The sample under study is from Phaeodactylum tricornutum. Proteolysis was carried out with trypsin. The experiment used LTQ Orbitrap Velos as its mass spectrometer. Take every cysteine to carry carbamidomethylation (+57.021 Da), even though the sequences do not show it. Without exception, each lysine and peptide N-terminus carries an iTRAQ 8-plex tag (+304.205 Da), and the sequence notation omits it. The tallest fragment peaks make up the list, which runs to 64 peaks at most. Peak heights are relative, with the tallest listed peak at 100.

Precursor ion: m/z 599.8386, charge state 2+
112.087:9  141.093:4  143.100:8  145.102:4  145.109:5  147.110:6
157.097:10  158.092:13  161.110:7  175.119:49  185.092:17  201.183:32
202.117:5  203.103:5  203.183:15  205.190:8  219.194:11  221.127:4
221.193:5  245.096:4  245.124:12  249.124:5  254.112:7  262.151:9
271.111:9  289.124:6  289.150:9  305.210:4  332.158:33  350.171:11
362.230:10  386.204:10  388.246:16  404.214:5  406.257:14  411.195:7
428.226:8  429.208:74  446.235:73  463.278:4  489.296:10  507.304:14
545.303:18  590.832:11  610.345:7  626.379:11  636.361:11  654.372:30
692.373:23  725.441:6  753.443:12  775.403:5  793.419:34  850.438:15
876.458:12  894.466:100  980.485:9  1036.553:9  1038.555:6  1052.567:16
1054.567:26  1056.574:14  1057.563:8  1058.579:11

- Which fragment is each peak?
  y1	175.12
y2	262.15
y4	446.24
y5	545.30
y6	692.37
y7	793.42
b1	406.26
b2	507.30
b3	654.37
b4	753.44
y1-NH3	158.09
y2-NH3	245.12
y3-NH3	332.16
y4-H2O	428.23
y4-NH3	429.21
y7-H2O	775.40
b2-H2O	489.30
b3-H2O	636.36
a3	626.38
precursor-H2O^2	590.83
int. PS-CO	157.10
int. PS	185.09
int. TF-CO	221.13
int. TF	249.12
immonium R-NH3	112.09
intact tag	305.21

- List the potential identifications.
  * TTFVPSSR [very strong]

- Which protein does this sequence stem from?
  Uncharacterized protein (PTTT1_LOCUS53804, A0A8J9U042), residues 102 to 109.

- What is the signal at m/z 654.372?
  At m/z 654.372 the ion is b3, which denotes the first 3 residues (TTF), charge 1+.

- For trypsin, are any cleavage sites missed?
  Count: 0.

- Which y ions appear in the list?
  y1, y2, y4, y5, y6 and y7.